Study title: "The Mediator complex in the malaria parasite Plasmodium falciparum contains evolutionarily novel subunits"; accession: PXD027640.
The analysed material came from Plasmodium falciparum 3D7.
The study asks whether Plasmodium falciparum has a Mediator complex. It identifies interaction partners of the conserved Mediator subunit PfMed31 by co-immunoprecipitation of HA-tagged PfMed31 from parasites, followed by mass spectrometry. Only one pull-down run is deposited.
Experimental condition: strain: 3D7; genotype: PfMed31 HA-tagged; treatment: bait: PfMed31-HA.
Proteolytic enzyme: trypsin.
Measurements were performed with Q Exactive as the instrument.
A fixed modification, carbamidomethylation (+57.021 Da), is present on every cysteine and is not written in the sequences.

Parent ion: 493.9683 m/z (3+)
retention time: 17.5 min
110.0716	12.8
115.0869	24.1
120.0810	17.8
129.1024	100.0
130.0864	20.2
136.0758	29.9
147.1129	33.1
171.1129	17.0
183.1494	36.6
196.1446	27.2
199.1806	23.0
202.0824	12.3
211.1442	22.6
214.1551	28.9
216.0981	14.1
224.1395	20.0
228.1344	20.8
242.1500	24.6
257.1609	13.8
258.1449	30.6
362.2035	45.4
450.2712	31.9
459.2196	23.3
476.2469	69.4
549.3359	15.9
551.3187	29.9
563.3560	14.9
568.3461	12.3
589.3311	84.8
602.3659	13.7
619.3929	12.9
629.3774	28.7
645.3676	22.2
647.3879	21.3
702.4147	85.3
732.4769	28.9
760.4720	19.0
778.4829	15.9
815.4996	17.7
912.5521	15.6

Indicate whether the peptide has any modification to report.
No, none.

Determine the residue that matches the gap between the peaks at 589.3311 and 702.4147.
Gap of 113.0836 observed, consistent with residue mass 113.0841 for leucine or isoleucine (L/I).

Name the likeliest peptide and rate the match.
1) QIKPTPLLLNSQK	99%

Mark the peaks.
- y(1)-H2O, 129.1024
- y(1)-NH3, 130.0864
- y(1), 147.1129
- int(PL-CO), 183.1494
- int(NS), 202.0824
- int(PL), 211.1442
- a(2), 214.1551
- int(SQ), 216.0981
- b(2)-H2O, 224.1395
- int(LN), 228.1344
- b(2), 242.1500
- y(2)-H2O, 257.1609
- y(2)-NH3, 258.1449
- y(3), 362.2035
- b(4)-NH3, 450.2712
- y(4)-NH3, 459.2196
- y(4), 476.2469
- b(5)-NH3, 551.3187
- b(5), 568.3461
- y(5), 589.3311
- b(6)-H2O, 647.3879
- y(6), 702.4147
- b(7)-H2O, 760.4720
- b(7), 778.4829
- y(7), 815.4996
- y(8), 912.5521